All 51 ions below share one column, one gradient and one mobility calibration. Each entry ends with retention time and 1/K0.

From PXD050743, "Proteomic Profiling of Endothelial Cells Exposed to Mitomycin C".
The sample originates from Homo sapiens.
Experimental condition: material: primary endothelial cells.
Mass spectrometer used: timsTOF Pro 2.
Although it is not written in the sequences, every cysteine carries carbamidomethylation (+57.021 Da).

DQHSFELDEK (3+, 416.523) RT 15.1 min; 1/K0 = 0.732
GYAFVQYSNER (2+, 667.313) RT 24.0 min; 1/K0 = 0.983
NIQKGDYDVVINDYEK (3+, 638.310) RT 26.3 min; 1/K0 = 0.897
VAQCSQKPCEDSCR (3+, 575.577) RT 5.9 min; 1/K0 = 0.816
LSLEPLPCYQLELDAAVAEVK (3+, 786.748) RT 60.5 min; 1/K0 = 1.040
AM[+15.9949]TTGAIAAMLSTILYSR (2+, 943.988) RT 63.0 min; 1/K0 = 1.190
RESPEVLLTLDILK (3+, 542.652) RT 56.2 min; 1/K0 = 0.852
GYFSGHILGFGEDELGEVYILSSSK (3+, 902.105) RT 59.5 min; 1/K0 = 0.988
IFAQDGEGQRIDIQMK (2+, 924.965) RT 29.2 min; 1/K0 = 1.156
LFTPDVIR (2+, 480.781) RT 34.9 min; 1/K0 = 0.833
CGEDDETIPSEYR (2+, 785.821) RT 17.0 min; 1/K0 = 1.012
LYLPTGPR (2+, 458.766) RT 26.5 min; 1/K0 = 0.799
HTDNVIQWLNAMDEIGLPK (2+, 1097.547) RT 60.9 min; 1/K0 = 1.255
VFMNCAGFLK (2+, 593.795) RT 38.2 min; 1/K0 = 0.901
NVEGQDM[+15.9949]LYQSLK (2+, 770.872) RT 24.1 min; 1/K0 = 1.044
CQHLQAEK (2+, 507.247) RT 5.6 min; 1/K0 = 0.846
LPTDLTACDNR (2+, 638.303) RT 18.6 min; 1/K0 = 0.951
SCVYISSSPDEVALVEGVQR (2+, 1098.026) RT 42.7 min; 1/K0 = 1.219
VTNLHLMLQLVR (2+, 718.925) RT 48.4 min; 1/K0 = 1.055
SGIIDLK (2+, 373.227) RT 22.3 min; 1/K0 = 0.734
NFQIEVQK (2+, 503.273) RT 22.3 min; 1/K0 = 0.864
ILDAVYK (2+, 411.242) RT 20.1 min; 1/K0 = 0.749
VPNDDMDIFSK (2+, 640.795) RT 32.4 min; 1/K0 = 0.939
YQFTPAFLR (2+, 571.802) RT 44.5 min; 1/K0 = 0.894
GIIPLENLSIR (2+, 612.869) RT 52.2 min; 1/K0 = 0.928
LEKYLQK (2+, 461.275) RT 8.8 min; 1/K0 = 0.817
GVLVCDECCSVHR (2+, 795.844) RT 14.6 min; 1/K0 = 1.050
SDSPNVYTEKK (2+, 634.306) RT 7.8 min; 1/K0 = 0.950
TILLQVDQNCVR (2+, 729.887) RT 32.7 min; 1/K0 = 1.011
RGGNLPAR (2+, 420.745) RT 6.2 min; 1/K0 = 0.778
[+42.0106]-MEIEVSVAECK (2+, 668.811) RT 42.5 min; 1/K0 = 0.974
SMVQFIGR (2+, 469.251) RT 29.2 min; 1/K0 = 0.818
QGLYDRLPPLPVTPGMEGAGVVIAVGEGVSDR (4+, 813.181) RT 60.0 min; 1/K0 = 1.071
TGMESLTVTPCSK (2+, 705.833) RT 23.6 min; 1/K0 = 0.983
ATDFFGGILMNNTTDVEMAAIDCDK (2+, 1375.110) RT 60.0 min; 1/K0 = 1.381
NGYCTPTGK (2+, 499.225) RT 7.6 min; 1/K0 = 0.819
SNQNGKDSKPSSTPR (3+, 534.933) RT 2.6 min; 1/K0 = 0.830
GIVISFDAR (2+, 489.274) RT 36.5 min; 1/K0 = 0.835
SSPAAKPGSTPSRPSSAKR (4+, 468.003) RT 5.9 min; 1/K0 = 0.794
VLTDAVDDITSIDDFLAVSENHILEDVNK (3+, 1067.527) RT 62.9 min; 1/K0 = 1.110
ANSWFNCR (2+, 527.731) RT 21.3 min; 1/K0 = 0.848
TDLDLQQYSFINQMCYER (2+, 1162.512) RT 52.2 min; 1/K0 = 1.258
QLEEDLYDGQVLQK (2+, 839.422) RT 32.4 min; 1/K0 = 1.091
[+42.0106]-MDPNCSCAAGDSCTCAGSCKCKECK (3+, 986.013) RT 10.6 min; 1/K0 = 1.010
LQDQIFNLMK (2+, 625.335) RT 47.0 min; 1/K0 = 0.947
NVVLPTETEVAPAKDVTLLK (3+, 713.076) RT 45.0 min; 1/K0 = 0.973
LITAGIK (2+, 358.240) RT 17.0 min; 1/K0 = 0.739
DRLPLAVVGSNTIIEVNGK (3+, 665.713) RT 48.2 min; 1/K0 = 0.857
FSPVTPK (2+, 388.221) RT 14.0 min; 1/K0 = 0.757
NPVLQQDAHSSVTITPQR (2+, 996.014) RT 21.2 min; 1/K0 = 1.212
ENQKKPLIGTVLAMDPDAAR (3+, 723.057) RT 38.6 min; 1/K0 = 0.898